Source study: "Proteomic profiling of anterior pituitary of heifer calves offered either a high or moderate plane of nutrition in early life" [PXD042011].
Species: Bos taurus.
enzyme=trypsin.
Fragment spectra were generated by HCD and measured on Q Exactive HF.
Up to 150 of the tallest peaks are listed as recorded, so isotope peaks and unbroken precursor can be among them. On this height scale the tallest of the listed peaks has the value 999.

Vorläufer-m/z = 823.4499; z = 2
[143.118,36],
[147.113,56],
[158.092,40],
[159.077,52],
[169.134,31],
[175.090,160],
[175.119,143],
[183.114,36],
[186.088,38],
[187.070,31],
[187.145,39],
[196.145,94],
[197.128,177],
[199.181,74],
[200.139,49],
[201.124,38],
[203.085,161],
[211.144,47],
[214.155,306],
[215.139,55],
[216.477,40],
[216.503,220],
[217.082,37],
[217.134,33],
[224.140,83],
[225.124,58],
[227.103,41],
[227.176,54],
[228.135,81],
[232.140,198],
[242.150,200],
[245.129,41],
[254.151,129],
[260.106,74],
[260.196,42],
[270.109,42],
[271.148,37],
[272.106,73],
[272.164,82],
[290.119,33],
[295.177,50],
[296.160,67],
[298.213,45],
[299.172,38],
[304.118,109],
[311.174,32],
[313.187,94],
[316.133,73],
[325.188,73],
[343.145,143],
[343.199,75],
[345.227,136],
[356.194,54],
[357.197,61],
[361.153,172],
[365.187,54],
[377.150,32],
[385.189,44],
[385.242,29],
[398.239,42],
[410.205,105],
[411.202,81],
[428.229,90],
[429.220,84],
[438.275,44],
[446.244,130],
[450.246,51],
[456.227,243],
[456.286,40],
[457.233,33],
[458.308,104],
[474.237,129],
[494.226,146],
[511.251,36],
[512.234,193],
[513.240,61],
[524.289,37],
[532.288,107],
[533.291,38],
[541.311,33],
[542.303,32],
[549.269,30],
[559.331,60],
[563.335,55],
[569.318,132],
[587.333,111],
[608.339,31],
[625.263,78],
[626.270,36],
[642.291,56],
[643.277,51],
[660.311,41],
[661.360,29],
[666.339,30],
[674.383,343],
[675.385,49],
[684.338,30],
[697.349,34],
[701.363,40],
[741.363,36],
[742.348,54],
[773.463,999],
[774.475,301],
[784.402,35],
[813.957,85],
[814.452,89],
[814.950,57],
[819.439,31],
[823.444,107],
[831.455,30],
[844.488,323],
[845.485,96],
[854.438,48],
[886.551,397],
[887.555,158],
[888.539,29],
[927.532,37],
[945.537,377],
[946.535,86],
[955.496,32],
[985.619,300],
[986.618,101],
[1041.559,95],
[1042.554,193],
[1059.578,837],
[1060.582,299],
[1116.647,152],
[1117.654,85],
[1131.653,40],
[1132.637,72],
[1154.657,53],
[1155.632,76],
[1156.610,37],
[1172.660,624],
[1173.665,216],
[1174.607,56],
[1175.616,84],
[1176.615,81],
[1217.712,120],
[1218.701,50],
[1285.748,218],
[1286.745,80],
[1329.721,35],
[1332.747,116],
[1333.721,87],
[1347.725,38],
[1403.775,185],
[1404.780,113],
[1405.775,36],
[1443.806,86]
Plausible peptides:
1) AMGTLLNTAVSEIIGR, probability 0.99
PTMs: none
Formula: C70H124N20O23S
Precursor mass error: -1.0 ppm
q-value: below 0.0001
From protein: Centromere/kinetochore protein zw10 homolog (ZW10, A0AAF6DLP6)
Neutral mass: 1644.885 Da
Ion assignments: y1-NH3 = 158.09, int GT = 159.08, a2 = 175.09, y1 = 175.12, int TL-CO = 187.15, int TL-H2O = 197.13, int LL-CO = 199.18, int LN-CO = 200.14, b2 = 203.09, int TL = 215.14, int SE = 217.08, int LL = 227.18, int LN = 228.14, y2 = 232.14, b3 = 260.11, int MGT-H2O = 272.11, int MGT = 290.12, b4-H2O = 343.15, y3 = 345.23, b4 = 361.15, int GTLL = 385.24, a5 = 446.24, b5-H2O = 456.23, b5-H2O isotope = 457.23, y4 = 458.31, b5 = 474.24, y6 = 674.38, y6 isotope = 675.39, b7-NH3 = 684.34, b7 = 701.36, b8-H2O = 784.40, y8 = 844.49, y8 isotope = 845.49, y9-H2O = 927.53, y9 = 945.54, y9 isotope = 946.54, b10-NH3 = 955.50, y10-NH3 = 1042.55, y10 = 1059.58, y10 isotope = 1060.58, y11-H2O = 1154.66, y11-NH3 = 1155.63, y11 = 1172.66, y11 isotope = 1173.67, y12 = 1285.75, y12 isotope = 1286.75, y14 = 1443.81